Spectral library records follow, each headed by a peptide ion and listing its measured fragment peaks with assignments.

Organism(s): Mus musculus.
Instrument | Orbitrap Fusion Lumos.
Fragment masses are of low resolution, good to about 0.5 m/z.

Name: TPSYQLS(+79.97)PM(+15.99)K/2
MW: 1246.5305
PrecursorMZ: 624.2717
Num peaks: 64
129.12 62 y1-H2O
130.02 38
136.04 94 imm Y
147.10 54 y1
152.04 82
157.06 38
171.08 87 a2
175.08 47
183.07 37
185.05 34
199.11 61 b2
212.16 24
224.01 27
226.05 29
230.11 25
258.09 29 a3
268.13 31 b3-H2O
278.09 33
286.11 33 b3
288.09 27
294.31 26 y2
306.12 51
323.15 25
327.18 29
339.16 25
384.27 29
391.19 56 y3
393.09 27
398.20 27
406.07 27
413.14 27
424.04 24
428.26 35
429.25 29
444.15 38
448.19 24
450.16 27
460.13 41 y4-H3PO4
466.32 29
473.18 29
492.86 58
499.86 40
500.87 42
509.37 24
510.51 31
512.46 24
515.35 42
516.18 33
524.86 100
526.21 44
540.79 26
558.04 30 y4
567.38 31
573.27 32 y5-H3PO4
575.33 29 precursor-H3PO4^2
606.31 31
633.30 29
637.22 28
701.25 33 y6-H3PO4
843.72 29
887.37 68
888.43 34
951.38 48 y8-H3PO4
952.35 34 y8-H3PO4 iso1
Probability correct: 0.99

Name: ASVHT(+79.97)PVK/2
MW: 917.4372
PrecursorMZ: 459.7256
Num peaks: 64
129.14 24 y1-H2O
130.10 32 y1-NH3
141.15 14 b2-H2O
143.06 13
147.15 33 y1
159.08 22 b2
169.08 12
173.12 24
175.10 20
196.11 10
197.11 11
199.09 14
212.07 10
217.02 10
221.08 11
227.04 15
229.04 14
230.10 11
234.15 16
240.10 19 b3-H2O
241.05 10
246.13 84 y2
255.08 20
257.07 13
258.09 15 b3
259.10 12
267.07 13
268.09 10
272.10 21
282.07 38
283.02 100
284.03 20
285.01 15
297.11 12
312.11 10
325.08 12
326.11 13
328.13 15
331.33 25
343.25 22 y3
347.00 10
357.04 15
367.15 11
368.16 10
372.07 13
373.38 10
387.20 14
398.23 19
402.09 17
407.44 11
410.87 45 precursor-H3PO4^2
419.91 41
426.23 25 y4-H3PO4
441.21 13
442.08 19
478.21 17 b5-H3PO4
558.22 15 b5-H2O
563.21 23
567.18 13
575.19 33
576.23 20
593.21 14
661.28 12 y5
664.28 13
Probability correct: 0.95